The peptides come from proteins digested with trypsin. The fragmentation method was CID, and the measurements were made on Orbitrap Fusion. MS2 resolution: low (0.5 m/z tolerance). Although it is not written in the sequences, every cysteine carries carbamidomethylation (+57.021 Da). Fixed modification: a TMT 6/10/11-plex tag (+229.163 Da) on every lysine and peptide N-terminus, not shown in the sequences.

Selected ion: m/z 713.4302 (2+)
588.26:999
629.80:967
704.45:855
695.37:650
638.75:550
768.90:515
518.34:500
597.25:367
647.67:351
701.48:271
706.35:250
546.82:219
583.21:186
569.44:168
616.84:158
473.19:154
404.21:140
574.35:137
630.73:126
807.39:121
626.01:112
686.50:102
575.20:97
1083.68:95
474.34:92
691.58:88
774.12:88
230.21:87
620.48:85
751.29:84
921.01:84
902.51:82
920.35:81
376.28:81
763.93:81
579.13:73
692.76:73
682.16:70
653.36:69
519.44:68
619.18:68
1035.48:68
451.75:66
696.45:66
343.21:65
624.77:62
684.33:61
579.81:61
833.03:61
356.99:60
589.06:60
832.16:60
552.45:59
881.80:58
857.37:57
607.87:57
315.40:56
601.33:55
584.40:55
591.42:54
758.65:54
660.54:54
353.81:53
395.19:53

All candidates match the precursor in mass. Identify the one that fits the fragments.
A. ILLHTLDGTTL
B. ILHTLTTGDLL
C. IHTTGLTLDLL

Candidate A.

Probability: 99%
Marked peaks: 315.40 -> a1, 343.21 -> b1, 404.21 -> b5^2, 518.34 -> b7^2, 546.82 -> b8^2, 569.44 -> b3, 597.25 -> b9^2, 601.33 -> y6-H2O, 619.18 -> y6, 704.45 -> parent-H2O^2, 706.35 -> b4, 807.39 -> b5, 857.37 -> y8, 902.51 -> b6-H2O, 920.35 -> b6, 1035.48 -> b7, 1083.68 -> y10